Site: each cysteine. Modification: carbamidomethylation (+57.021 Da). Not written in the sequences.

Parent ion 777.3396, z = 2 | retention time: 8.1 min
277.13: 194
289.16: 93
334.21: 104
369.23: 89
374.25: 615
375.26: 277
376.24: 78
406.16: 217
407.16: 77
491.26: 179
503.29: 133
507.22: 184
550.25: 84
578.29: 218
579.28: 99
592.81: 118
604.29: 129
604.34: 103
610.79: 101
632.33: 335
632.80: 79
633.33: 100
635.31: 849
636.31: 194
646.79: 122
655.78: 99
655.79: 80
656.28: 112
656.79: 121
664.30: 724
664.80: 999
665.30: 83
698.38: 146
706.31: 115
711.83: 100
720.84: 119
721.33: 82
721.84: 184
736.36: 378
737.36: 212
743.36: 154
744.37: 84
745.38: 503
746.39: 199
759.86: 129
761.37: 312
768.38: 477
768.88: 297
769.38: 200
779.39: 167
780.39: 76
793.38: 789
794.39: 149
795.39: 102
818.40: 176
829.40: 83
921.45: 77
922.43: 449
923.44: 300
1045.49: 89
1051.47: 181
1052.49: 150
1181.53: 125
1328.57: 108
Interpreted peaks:
mz,ion
289.16,y2
374.25,b3
376.24,y3
491.26,y4
503.29,b4
578.29,y5
579.28,y5 13C
604.29,a5
632.33,b5
635.31,y6
636.31,y6 13C
664.30,y12²⁺
720.84,y13²⁺
736.36,y7
737.36,y7 13C
743.36,b6-H2O
744.37,b6-H2O 13C
761.37,b6
768.38,precursor-H2O²⁺
793.38,y8
794.39,y8 13C
818.40,b7
922.43,y9
923.44,y9 13C
1045.49,b10-H2O
1051.47,y10
1052.49,y10 13C
Peptide call: LIM[+15.9949]EEEGTGSDSNR, 99%
Modifications: oxidation on M3
Elemental formula: C60H100N18O28S
Explained intensity: 56%
Bonds covered: 12 of 13
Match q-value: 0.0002
Protein: Uncharacterized vacuolar membrane protein YML018C (YML018C, Q03730)
Residues: 84-97

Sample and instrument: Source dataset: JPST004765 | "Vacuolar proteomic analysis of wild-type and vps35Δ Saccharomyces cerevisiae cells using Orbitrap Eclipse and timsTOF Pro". The sample comes from Saccharomyces cerevisiae. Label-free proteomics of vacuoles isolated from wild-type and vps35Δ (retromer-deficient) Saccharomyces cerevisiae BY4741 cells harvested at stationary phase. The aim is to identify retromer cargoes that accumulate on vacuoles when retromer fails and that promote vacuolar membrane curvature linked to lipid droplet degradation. The sample: strain: BY4741; material: isolated vacuoles; genotype: wild type; time: stationary phase. The proteins underwent trypsin digestion. Fragments were measured at unit resolution, so match them within 0.5 m/z.